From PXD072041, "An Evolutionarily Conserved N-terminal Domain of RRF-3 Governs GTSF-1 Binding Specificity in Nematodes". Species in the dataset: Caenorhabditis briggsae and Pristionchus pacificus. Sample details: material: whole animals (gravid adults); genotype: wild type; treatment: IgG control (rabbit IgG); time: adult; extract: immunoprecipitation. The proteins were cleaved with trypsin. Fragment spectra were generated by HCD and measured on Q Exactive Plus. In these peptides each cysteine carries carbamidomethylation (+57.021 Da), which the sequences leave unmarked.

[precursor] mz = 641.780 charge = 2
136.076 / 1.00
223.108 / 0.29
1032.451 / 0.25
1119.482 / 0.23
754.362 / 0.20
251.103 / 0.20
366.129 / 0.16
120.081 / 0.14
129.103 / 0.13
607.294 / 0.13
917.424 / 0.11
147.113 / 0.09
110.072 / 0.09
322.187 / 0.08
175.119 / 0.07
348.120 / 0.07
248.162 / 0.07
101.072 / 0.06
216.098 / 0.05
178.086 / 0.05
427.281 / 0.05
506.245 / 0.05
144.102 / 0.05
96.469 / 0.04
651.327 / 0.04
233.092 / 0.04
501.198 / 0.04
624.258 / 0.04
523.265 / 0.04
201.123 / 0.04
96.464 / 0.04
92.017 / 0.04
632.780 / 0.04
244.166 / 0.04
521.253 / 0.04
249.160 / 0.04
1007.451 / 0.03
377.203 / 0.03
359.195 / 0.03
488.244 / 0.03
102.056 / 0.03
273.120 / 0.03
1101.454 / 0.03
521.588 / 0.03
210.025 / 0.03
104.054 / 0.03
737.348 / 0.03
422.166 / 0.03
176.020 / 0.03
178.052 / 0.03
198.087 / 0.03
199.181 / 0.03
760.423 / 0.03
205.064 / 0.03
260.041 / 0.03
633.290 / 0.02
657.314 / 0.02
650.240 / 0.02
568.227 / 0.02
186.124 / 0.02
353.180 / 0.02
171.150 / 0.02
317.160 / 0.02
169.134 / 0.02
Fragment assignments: 147.113 (y1), 248.162 (y2), 377.203 (y3), 506.245 (y4), 607.294 (y5), 754.362 (y6), 917.424 (y7), 1032.451 (y8), 1119.482 (y9), 251.103 (b2), 366.129 (b3), 129.103 (y1-H2O), 359.195 (y3-H2O), 233.092 (b2-H2O), 348.120 (b3-H2O), 223.108 (a2), 102.056 (imm E), 120.081 (imm F), 136.076 (imm Y)
Proposed peptide: YSDYFTEETK [near certain, 99%]
Bond coverage: 9 of 9
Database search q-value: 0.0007
Precursor neutral mass: 1281.545 Da
Residues the ladder does not order: none